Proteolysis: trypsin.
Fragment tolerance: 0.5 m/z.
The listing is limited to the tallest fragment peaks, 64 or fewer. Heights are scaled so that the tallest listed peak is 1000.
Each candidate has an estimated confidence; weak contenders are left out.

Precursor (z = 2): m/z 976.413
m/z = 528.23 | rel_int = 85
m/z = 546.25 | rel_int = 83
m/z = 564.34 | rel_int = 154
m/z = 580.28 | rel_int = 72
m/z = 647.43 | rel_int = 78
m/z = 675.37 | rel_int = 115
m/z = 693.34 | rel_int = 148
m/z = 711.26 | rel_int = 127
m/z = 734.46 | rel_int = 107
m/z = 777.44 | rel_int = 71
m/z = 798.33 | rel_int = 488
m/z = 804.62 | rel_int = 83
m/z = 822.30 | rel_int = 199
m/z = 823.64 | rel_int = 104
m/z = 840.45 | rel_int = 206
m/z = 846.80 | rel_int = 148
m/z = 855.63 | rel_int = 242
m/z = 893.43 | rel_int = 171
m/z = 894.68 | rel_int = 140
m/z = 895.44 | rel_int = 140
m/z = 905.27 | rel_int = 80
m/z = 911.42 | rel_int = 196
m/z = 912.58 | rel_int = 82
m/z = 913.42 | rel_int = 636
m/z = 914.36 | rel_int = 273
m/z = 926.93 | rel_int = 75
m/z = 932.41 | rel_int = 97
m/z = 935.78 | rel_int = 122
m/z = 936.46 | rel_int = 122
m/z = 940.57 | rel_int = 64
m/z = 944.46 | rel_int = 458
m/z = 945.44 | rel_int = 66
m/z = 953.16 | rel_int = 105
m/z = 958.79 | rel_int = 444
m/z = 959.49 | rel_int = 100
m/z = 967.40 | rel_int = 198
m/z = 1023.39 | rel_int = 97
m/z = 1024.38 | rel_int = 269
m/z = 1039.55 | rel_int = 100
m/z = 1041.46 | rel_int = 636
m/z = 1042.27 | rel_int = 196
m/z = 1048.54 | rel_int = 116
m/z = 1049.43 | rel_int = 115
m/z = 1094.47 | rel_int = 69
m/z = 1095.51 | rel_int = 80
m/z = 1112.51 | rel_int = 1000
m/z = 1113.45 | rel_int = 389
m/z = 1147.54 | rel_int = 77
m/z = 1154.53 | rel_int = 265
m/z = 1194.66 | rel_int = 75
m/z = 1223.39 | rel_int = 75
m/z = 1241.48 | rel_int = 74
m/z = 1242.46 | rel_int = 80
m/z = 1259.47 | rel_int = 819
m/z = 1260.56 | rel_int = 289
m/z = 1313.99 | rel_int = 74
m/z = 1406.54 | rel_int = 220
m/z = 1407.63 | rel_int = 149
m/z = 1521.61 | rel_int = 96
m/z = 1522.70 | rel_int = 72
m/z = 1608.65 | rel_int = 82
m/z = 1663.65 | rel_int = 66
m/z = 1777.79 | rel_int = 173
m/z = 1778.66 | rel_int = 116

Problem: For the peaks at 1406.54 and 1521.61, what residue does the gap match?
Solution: Peak-to-peak difference 115.07; matches aspartate (D), residue mass 115.03.

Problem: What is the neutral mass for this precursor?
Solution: The calculation (m/z − 1.00728) × 2 returns 1950.811 Da.

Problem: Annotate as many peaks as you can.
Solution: 564.34 -> y4 | 711.26 -> y5 +M[Oxidation] | 798.33 -> y6 +S | 913.42 -> y7 +D | 1041.46 -> y8 +Q | 1112.51 -> y9 +A | 1259.47 -> y10 +F | 1406.54 -> y11 +F | 1521.61 -> y12 +D | 1608.65 -> y13 +S | 855.63 -> y14²⁺ +T | 546.25 -> b5 | 693.34 -> b6 +F | 840.45 -> b7 +F | 911.42 -> b8 +A | 1039.55 -> b9 +Q | 1154.53 -> b10 +D | 1663.65 -> b14 | 1777.79 -> b15 +N | 895.44 -> y7-H2O | 1023.39 -> y8-H2O | 1024.38 -> y8-NH3 | 1094.47 -> y9-H2O | 1095.51 -> y9-NH3 | 528.23 -> b5-H2O | 675.37 -> b6-H2O | 893.43 -> b8-H2O | 967.40 -> p-H2O²⁺ | 912.58 -> b8 isotope | 914.36 -> y7 isotope | 1042.27 -> y8 isotope | 1113.45 -> y9 isotope | 1260.56 -> y10 isotope | 1407.63 -> y11 isotope | 1522.70 -> y12 isotope | 1778.66 -> b15 isotope

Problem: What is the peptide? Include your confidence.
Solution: LETSDFFAQDSM[Oxidation]M[Oxidation]QNR (99%)